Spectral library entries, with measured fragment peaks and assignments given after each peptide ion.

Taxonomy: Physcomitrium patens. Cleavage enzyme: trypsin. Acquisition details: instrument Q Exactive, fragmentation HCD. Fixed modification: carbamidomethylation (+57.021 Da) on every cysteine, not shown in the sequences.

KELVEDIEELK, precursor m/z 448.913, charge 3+
101.071;0.12 102.055;0.36 [Imm-E] 104.053;0.25 120.081;0.22
129.102;0.21 [y1-H2O] 130.050;0.95 130.086;0.12 [y1-NH3] 131.096;0.15
136.076;0.34 147.076;1.00 147.113;0.21 [y1] 149.107;0.10
180.045;0.13 185.164;0.25 200.139;0.09 201.123;0.12
213.160;0.25 237.124;0.21 240.133;0.09 [b2-H2O] 243.133;0.09
258.145;0.13 [b2] 259.092;0.12 260.160;0.12 260.196;0.23 [y2]
263.188;0.15 279.097;0.10 343.160;0.11 371.228;0.32 [b3]
375.217;0.18 410.137;0.11 461.204;0.09 470.297;0.23 [b4]
500.271;0.15 [y4-H2O] 506.224;0.10 518.281;0.32 [y4] 523.267;0.17
631.365;0.11 [y5] 707.331;0.12 714.372;0.23 [b6] 746.395;0.15 [y6]
P(correct): 99%

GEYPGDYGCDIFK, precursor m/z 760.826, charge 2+
109.300;0.05 112.336;0.06 120.081;0.19 [Imm-F] 127.086;0.06 [int(PG-CO)]
128.203;0.06 129.103;0.07 [y1-H2O] 130.086;0.08 [y1-NH3] 136.066;0.11
136.076;1.00 [Imm-Y] 142.296;0.06 147.113;0.13 [y1] 155.081;0.08 [int(PG)]
187.072;0.18 [b2] 226.119;0.07 270.109;0.18 [int(PGD)] 294.181;0.10 [y2]
311.558;0.06 405.180;0.06 536.562;0.07 586.258;0.61 [y10^2+]
609.351;0.07 668.288;0.10 739.343;0.09 [y6] 746.714;0.06
765.251;0.13 902.399;0.12 [y7] 1017.431;0.11 [y8] 1074.458;0.15 [y9]
1171.509;0.29 [y10]
P(correct): 99%

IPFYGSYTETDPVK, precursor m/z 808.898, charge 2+
120.081;0.79 [Imm-F] 130.087;0.26 [y1-NH3] 136.076;0.28 [Imm-Y] 147.113;0.34 [y1]
168.317;0.25 170.875;0.25 183.150;0.46 [a2] 185.468;0.29
211.144;0.75 [b2] 214.232;0.34 217.134;0.73 [int(PF-CO)] 245.127;1.00 [int(PF)]
310.899;0.27 343.233;0.73 [y3] 408.191;0.35 [int(PFY)] 419.665;0.28
436.243;0.28 752.355;0.90 [y13^2+] 1039.481;0.33 [y9] 1096.517;0.67 [y10]
1259.562;0.66 [y11] 1406.642;0.45 [y12] 1625.192;0.31
P(correct): 99%

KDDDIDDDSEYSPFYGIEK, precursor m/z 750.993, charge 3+
102.055;0.19 [Imm-E] 120.081;0.12 [Imm-F] 121.078;0.13 136.076;1.00 [Imm-Y]
147.113;0.13 [y1] 157.097;0.09 175.119;0.10 199.144;0.09
201.123;0.07 214.118;0.19 217.082;0.09 [int(SE)] 217.133;0.13 [int(PF-CO)]
223.106;0.10 [int(YS-CO)] 229.118;0.23 231.062;0.09 [int(DD)] 245.128;0.10 [int(PF)]
251.102;0.08 [int(YS)] 276.155;0.09 [y2] 427.226;0.23 [y7^2+] 446.259;0.08 [y4]
470.739;0.08 [y8^2+] 554.269;0.09 609.322;0.17 [y5] 702.288;0.08 [b6]
756.392;0.17 [y6] 757.406;0.17 817.315;0.10 [b7] 853.446;0.49 [y7]
858.453;0.21 932.347;0.17 [b8] 940.480;0.31 [y8] 957.525;0.07
1001.358;0.16 [b9-H2O] 1044.554;0.20 1103.534;0.10 [y9] 1104.541;0.10 [y9 iso1]
1107.537;0.11 1130.400;0.10 [b10-H2O] 1148.427;0.28 [b10] 1150.448;0.08
P(correct): 99%